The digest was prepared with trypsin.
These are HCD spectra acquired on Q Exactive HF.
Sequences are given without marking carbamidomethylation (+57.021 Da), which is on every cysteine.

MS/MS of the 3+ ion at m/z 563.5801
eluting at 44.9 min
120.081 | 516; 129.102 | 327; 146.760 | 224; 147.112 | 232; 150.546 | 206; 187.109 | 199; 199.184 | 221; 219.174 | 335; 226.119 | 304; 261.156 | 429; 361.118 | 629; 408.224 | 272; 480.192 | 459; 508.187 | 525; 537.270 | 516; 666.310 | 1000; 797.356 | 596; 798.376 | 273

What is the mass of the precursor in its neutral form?
Take the m/z, subtract 1.00728, multiply what remains by 3, and you get 1687.718 Da.

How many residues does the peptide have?
Number of residues: 14.

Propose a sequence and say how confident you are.
  MDNFIGDVMEEFNK: 99%

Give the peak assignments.
F immonium 120.081; y1-H2O 129.102; y1 147.112; y2 261.156; b3 361.118; y3 408.224; a4 480.192; b4 508.187; y4 537.270; y5 666.310; y6 797.356